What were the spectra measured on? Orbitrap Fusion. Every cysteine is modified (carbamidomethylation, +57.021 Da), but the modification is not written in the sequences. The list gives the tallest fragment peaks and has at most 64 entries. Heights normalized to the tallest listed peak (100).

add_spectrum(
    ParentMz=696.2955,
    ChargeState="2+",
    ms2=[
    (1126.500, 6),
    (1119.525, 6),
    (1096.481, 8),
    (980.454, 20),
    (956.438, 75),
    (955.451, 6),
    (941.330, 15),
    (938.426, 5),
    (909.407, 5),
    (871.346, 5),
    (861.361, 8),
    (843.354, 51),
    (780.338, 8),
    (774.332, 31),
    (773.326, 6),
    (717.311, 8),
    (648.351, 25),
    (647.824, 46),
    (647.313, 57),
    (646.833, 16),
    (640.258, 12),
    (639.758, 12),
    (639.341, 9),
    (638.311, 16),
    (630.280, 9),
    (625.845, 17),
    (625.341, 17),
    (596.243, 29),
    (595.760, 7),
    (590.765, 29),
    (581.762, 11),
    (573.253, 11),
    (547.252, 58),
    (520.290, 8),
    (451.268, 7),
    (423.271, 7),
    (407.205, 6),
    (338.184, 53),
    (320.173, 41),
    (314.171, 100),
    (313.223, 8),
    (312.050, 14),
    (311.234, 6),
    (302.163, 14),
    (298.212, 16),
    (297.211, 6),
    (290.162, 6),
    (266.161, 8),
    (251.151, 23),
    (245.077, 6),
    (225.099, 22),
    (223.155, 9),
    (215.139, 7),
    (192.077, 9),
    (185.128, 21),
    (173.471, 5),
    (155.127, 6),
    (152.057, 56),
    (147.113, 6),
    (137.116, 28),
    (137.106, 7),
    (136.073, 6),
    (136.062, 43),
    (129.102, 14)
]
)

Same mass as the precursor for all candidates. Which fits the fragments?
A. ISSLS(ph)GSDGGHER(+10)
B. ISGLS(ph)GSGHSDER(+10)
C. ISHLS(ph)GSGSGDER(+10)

ISHLS(ph)GSGSGDER(+10) (C). Matching the b and y ions to the spectrum gives 5 for A, 4 for B and 11 for C.

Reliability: 99%
Identified fragments: 314.17 [y2], 956.44 [y10-H3PO4], 547.25 [y11-H3PO4++], 647.31 [p-H3PO4++], 338.18 [b3], 843.35 [y9-H3PO4], 647.82 [p-H3PO4++ isotope], 320.17 [b3-H2O], 774.33 [y8], 590.77 [y12-H3PO4++], 596.24 [y11++], 251.15 [int(HL)], 225.10 [int(SH)], 185.13 [y1], 980.45 [b11-H3PO4], 941.33 [y9], 640.26 [y12++ isotope], 639.76 [y12++], 573.25 [y5], 223.16 [int(HL-CO)], 630.28 [y6], 717.31 [y7], 520.29 [b5-H3PO4], 451.27 [b4], 423.27 [a4], 245.08 [int(DE)]